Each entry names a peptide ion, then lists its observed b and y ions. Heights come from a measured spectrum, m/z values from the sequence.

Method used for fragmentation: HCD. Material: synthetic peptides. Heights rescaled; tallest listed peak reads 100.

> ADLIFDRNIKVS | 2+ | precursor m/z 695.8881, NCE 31
187.071 <14> (b2)
205.118 <12> (y2)
300.155 <100> (b3)
333.213 <23> (y3)
413.239 <15> (b4)
489.772 <4> (y8++)
529.785 <3> (b9++)
546.314 <6> (y9++)
560.308 <3> (b5)
593.833 <5> (b10++)
602.856 <16> (y10++)
643.367 <97> (b11++)
660.370 <12> (y11++)
716.441 <12> (y6)
831.468 <18> (y7)
945.479 <37> (b8)
978.537 <67> (y8)
1058.563 <84> (b9)
1091.621 <20> (y9)
1186.658 <32> (b10)
1204.705 <4> (y10)

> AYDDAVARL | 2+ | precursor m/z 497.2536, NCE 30
132.102 <10> (y1)
235.108 <22> (b2)
288.203 <4> (y2)
350.135 <7> (b3)
359.240 <16> (y3)
458.309 <20> (y4)
465.162 <3> (b4)
529.346 <19> (y5)
536.199 <2> (b5)
644.373 <33> (y6)
759.400 <100> (y7)
922.463 <5> (y8)

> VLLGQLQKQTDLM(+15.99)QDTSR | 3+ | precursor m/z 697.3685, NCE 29
175.119 <6> (y1)
213.160 <100> (b2)
262.151 <4> (y2)
303.646 <2> (y5++)
326.244 <9> (b3)
363.199 <21> (y3)
377.163 <6> (y6++)
383.265 <2> (b4)
433.705 <8> (y7++)
478.226 <17> (y4)
511.324 <5> (b5)
541.743 <2> (y9++)
555.338 <3> (b10++)
606.284 <37> (y5)
612.851 <7> (b11++)
624.408 <4> (b6)
669.393 <2> (b12++)
669.820 <16> (y11++)
733.849 <9> (y12++)
752.466 <5> (b7)
753.320 <26> (y6)
790.391 <25> (y13++)
854.420 <8> (y14++)
866.404 <23> (y7)
880.561 <2> (b8)
882.931 <77> (y15++)
939.473 <98> (y16++)
981.431 <15> (y8)
996.015 <11> (y17++)
1008.620 <2> (b9)
1082.478 <18> (y9)
1210.537 <13> (y10)
1224.695 <5> (b11)
1337.779 <1> (b12)
1338.632 <9> (y11)
1466.690 <2> (y12)

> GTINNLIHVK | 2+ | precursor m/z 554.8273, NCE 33
147.113 <22> (y1)
159.076 <18> (b2)
246.181 <23> (y2)
272.160 <2> (b3)
383.240 <71> (y3)
386.203 <2> (b4)
419.251 <7> (y7++)
475.793 <10> (y8++)
496.324 <40> (y4)
500.246 <2> (b5)
526.317 <3> (y9++)
609.408 <24> (y5)
613.330 <4> (b6)
723.451 <40> (y6)
726.414 <2> (b7)
837.494 <100> (y7)
863.473 <6> (b8)
950.578 <25> (y8)
962.542 <6> (b9)

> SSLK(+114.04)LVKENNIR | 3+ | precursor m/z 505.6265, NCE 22
175.071 <17> (b2)
175.119 <2> (y1)
288.155 <1> (b3)
288.203 <1> (y2)
387.217 <24> (y6++)
402.246 <3> (y3)
435.774 <3> (b7++)
436.751 <17> (y7++)
493.293 <32> (y8++)
500.295 <21> (b8++)
516.289 <10> (y4)
530.293 <7> (b4)
557.317 <1> (b9++)
614.362 <77> (y9++)
643.377 <7> (b5)
645.331 <23> (y5)
670.904 <100> (y10++)
714.420 <28> (y11++)
742.446 <15> (b6)
773.426 <5> (y6)
872.495 <2> (y7)
985.579 <1> (y8)